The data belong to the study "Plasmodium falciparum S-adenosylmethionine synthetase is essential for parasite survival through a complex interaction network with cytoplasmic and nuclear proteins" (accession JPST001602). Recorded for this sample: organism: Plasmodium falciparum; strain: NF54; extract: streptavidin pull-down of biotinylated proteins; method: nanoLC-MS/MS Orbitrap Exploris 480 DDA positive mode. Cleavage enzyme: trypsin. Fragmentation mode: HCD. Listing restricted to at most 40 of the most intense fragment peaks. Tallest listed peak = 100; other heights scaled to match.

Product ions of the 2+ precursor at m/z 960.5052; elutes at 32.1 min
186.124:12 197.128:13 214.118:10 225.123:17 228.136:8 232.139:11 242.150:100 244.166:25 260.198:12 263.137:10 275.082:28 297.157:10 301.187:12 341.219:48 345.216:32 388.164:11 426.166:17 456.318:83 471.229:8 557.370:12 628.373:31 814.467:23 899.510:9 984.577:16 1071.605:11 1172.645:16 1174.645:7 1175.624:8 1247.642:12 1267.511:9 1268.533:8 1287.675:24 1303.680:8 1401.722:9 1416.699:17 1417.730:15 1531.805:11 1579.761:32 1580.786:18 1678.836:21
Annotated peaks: y2 +IK = 260.198, y4 +PV = 456.318, y6 +GD = 628.373, y8 +SV = 814.467, y10 +GL = 984.577, y11 +S = 1071.605, y12 +T = 1172.645, y13 +D = 1287.675, y14 +E = 1416.699, y15 +Y = 1579.761, y16 +V = 1678.836, b2 +IQ = 242.150, b3 +V = 341.219, b2-17 = 225.123, int. PV = 197.128, int. QV = 228.136, int. VY = 263.137
Best match: IQVYEDTSGLSVGDPVIK
Estimated confidence: 0.99
Modified residues: none
Precursor error: +3.7 ppm
Intensity explained: 61%
Cleavages seen: 11 of 17
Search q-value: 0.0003
Order not fixed by the main ion series: I1-Q2, G9-L10, S11-V12, G13-D14, P15-V16, I17-K18